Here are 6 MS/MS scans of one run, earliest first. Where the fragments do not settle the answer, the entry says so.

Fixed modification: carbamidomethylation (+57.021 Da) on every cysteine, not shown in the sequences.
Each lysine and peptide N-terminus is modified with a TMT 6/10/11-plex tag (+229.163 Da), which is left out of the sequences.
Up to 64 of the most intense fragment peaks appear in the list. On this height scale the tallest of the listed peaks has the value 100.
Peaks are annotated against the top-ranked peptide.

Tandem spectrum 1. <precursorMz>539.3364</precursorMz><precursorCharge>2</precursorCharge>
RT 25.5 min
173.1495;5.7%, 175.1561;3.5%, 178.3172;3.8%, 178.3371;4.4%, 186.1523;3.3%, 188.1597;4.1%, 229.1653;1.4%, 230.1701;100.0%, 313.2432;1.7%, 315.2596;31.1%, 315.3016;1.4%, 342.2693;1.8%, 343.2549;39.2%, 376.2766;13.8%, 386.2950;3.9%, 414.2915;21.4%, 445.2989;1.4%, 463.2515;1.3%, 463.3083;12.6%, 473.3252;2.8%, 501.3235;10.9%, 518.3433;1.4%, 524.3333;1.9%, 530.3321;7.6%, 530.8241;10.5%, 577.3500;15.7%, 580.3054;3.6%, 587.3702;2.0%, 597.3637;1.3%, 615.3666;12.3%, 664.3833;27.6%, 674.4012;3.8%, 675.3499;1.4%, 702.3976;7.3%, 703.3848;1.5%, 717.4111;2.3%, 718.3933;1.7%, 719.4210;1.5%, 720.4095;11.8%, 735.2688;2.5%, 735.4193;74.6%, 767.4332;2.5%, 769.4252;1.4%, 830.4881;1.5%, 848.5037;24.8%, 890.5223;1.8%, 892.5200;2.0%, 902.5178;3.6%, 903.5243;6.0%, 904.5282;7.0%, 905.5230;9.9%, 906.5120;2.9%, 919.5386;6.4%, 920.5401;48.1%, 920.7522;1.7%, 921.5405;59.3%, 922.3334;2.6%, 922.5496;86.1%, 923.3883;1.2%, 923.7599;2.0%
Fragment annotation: none made
Assignment: unknown

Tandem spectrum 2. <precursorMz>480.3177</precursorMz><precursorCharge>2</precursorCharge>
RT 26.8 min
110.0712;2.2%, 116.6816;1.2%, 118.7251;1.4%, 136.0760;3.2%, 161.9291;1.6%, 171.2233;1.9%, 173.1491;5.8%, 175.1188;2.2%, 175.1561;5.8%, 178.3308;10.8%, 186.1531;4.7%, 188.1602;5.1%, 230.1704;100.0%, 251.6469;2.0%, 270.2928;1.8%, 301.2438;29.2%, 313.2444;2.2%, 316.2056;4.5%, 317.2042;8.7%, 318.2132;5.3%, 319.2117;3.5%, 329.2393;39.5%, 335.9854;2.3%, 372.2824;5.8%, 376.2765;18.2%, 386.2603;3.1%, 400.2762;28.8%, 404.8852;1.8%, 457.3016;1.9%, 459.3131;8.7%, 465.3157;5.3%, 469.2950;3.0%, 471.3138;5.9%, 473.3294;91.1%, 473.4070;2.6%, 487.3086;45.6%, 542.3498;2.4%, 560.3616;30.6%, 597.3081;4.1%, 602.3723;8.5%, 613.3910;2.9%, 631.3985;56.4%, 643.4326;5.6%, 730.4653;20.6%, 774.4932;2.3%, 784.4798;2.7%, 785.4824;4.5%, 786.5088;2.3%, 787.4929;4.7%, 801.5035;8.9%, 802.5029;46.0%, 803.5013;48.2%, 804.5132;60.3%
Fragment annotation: none made
Assignment: no reliable match

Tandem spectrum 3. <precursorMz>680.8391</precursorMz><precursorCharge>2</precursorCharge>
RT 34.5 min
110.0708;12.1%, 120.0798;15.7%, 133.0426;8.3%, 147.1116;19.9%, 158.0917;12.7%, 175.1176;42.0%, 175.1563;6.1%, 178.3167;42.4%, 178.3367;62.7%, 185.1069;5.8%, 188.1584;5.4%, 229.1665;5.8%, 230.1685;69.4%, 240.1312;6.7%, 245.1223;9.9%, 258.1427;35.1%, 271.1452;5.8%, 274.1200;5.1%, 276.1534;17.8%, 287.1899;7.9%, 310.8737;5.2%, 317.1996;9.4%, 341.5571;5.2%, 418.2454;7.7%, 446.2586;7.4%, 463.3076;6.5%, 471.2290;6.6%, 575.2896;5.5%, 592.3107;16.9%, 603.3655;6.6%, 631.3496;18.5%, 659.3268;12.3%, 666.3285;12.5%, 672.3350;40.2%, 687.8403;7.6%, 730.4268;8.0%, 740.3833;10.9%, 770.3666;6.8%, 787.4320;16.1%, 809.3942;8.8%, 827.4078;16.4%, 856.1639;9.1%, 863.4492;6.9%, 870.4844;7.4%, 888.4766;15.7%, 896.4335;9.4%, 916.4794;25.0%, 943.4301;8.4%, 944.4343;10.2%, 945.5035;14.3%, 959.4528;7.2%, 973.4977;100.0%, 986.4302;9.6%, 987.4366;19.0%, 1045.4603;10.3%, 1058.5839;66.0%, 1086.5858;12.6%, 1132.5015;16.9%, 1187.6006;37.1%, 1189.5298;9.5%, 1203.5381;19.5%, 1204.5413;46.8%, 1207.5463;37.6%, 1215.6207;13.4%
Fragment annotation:
  175.1176 y1
  943.4301 y8
  317.1996 b1
  418.2454 b2
  592.3107 b4
  986.4302 b7
  158.0917 y1-NH3
  245.1223 y2-NH3
  120.0798 immonium F
  133.0426 immonium C(cam)
  230.1685 whole tag
Assignment: STSSFSCLSR
Match probability: 0.70
Alternative assignments: none in contention

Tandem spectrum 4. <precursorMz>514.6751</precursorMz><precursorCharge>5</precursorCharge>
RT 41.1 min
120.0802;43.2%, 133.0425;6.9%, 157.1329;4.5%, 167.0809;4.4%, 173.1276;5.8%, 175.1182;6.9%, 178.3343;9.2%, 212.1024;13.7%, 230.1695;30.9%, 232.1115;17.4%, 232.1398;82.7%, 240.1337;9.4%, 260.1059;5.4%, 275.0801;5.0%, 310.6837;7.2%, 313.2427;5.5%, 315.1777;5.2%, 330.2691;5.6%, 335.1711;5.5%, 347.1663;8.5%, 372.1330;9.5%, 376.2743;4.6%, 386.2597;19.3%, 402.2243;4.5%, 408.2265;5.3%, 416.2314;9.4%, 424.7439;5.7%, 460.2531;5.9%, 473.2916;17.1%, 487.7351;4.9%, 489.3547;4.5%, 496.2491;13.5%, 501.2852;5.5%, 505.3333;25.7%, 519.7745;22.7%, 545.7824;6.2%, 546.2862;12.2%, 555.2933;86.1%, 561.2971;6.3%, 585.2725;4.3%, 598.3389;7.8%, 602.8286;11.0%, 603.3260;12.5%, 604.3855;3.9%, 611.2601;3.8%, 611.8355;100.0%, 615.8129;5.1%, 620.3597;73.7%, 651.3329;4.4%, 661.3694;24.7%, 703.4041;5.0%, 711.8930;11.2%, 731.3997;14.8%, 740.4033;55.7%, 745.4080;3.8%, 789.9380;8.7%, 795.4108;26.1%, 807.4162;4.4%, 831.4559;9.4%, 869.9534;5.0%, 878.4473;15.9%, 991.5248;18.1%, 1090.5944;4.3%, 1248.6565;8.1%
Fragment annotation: none made
Assignment: none found

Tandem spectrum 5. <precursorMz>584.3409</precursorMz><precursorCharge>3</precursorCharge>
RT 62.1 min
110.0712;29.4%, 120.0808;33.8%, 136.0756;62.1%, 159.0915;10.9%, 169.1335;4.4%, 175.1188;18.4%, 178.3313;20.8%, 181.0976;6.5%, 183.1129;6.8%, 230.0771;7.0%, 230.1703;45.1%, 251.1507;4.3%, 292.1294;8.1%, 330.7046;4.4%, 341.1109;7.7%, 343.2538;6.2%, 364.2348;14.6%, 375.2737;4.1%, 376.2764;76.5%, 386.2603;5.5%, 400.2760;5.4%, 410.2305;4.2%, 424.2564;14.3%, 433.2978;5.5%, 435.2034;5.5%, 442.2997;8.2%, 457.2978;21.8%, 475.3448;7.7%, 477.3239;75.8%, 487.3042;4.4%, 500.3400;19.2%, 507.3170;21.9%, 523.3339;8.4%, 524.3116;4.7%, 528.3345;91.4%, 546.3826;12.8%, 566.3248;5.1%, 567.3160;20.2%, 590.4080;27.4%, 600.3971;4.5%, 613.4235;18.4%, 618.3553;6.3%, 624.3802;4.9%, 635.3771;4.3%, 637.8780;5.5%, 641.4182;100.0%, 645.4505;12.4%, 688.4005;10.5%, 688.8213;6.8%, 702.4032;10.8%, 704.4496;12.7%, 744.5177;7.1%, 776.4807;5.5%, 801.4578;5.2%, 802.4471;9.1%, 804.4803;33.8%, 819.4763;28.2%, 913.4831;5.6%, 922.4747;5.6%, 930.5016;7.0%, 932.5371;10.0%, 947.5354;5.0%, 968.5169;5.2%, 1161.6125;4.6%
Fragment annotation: none made
Assignment: no confident match

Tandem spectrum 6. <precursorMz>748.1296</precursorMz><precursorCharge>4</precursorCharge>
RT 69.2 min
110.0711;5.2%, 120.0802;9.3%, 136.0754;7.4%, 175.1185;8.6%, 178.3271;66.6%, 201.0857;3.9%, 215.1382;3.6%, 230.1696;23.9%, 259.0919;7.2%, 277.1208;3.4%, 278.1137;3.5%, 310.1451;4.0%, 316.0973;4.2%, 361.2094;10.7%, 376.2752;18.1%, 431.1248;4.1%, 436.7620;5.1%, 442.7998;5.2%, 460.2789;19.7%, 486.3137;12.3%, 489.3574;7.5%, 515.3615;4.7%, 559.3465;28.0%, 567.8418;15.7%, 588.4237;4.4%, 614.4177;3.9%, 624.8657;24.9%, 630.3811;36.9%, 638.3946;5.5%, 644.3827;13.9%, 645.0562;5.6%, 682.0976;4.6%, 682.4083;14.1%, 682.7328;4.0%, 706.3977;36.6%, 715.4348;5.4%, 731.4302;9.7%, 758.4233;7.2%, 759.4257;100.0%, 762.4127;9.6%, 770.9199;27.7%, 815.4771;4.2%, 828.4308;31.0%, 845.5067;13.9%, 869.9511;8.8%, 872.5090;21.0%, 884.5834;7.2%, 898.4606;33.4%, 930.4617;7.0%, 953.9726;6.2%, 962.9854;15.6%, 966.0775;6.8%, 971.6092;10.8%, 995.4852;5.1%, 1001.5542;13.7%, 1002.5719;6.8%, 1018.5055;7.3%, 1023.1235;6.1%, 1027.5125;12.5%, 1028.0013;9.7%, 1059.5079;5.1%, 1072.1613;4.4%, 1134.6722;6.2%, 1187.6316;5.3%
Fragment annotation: none made
Assignment: unknown

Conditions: The sample material stems from Homo sapiens. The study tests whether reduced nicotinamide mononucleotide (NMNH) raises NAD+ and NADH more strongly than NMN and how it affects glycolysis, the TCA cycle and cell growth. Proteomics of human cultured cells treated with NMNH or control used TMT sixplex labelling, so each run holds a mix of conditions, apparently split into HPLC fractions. Sample details: material: cultured cells. For digestion, trypsin was used. Spectra were recorded on Orbitrap Fusion Lumos using HCD fragmentation.